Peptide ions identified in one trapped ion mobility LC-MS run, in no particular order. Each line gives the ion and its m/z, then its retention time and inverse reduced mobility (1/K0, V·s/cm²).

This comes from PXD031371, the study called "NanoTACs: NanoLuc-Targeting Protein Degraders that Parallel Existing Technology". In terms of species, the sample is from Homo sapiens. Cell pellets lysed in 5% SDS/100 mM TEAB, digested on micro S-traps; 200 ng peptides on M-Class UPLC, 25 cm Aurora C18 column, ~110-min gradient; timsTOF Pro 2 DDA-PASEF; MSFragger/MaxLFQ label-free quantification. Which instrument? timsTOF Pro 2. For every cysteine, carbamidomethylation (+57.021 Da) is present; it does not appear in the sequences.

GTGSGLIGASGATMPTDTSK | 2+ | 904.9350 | 64.1 min | 1.063
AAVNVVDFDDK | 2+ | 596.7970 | 64.2 min | 0.876
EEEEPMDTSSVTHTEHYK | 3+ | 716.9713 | 45.9 min | 0.897
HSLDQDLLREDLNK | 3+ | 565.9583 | 61.9 min | 0.832
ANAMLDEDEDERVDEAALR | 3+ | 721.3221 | 69.3 min | 0.896
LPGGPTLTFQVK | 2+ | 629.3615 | 79.7 min | 0.924
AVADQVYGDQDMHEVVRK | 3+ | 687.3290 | 53.4 min | 0.876
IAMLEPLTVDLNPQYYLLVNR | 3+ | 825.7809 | 113.0 min | 0.991
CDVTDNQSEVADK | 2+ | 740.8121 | 38.2 min | 0.966
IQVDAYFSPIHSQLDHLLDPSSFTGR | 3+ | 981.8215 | 107.4 min | 1.034
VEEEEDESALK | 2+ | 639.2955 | 40.5 min | 0.887
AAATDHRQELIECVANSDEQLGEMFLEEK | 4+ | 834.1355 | 105.3 min | 1.019
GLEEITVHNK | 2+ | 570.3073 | 41.8 min | 0.878
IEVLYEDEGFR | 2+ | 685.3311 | 79.3 min | 0.959
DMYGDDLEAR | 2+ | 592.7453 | 57.2 min | 0.879
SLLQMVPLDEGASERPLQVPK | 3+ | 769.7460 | 94.9 min | 0.965
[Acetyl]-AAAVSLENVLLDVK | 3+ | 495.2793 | 92.3 min | 0.827
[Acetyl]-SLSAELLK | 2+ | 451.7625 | 57.5 min | 0.798
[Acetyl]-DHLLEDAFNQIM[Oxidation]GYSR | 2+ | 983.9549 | 95.9 min | 1.132
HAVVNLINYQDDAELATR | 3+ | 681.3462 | 80.4 min | 0.871
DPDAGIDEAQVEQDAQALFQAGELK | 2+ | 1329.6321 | 109.6 min | 1.323
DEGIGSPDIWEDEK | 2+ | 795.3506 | 80.8 min | 1.002
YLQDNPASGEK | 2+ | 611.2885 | 38.3 min | 0.888
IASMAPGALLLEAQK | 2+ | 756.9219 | 89.6 min | 1.014
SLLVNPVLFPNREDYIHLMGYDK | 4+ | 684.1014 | 103.0 min | 0.920
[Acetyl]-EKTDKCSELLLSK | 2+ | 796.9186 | 64.6 min | 1.051
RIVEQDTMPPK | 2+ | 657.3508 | 39.2 min | 0.928
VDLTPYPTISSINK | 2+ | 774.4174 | 83.1 min | 1.020
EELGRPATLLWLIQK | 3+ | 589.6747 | 98.7 min | 0.850
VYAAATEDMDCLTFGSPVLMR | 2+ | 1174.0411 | 101.0 min | 1.252
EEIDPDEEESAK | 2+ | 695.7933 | 41.9 min | 0.926
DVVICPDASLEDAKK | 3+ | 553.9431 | 62.9 min | 0.831
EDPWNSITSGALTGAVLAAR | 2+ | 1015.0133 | 105.7 min | 1.165
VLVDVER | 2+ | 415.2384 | 46.9 min | 0.761
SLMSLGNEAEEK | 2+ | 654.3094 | 59.6 min | 0.932
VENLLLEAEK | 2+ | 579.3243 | 70.1 min | 0.887
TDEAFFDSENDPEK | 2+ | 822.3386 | 63.5 min | 1.002
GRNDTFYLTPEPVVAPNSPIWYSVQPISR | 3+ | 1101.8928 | 105.3 min | 1.059
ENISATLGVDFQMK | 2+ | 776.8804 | 93.2 min | 1.007
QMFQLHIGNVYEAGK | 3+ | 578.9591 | 82.7 min | 0.836
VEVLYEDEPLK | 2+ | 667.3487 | 72.1 min | 0.981
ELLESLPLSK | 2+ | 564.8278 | 81.3 min | 0.872
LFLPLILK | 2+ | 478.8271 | 103.1 min | 0.817
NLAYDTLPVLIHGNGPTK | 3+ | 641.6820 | 86.6 min | 0.915
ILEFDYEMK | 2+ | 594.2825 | 82.9 min | 0.921
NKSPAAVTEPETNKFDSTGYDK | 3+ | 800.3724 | 94.9 min | 1.062
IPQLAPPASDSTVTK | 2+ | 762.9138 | 63.5 min | 0.992
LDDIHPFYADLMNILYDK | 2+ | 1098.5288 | 112.3 min | 1.237
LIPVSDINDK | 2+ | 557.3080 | 57.2 min | 0.850
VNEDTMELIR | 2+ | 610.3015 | 64.7 min | 0.889
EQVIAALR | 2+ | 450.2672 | 52.3 min | 0.810
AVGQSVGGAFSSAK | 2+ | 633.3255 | 47.6 min | 0.909
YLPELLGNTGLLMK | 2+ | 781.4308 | 102.2 min | 1.037
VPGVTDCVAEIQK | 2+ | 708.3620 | 63.4 min | 0.975
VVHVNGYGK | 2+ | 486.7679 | 13.8 min | 0.826
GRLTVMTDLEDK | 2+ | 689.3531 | 59.9 min | 0.966
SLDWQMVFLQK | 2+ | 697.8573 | 101.4 min | 0.959
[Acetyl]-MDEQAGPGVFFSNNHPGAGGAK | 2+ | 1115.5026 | 85.4 min | 1.186
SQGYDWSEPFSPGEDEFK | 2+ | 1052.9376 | 93.3 min | 1.152
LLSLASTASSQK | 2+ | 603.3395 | 53.0 min | 0.899
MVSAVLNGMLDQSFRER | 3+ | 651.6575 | 91.9 min | 0.908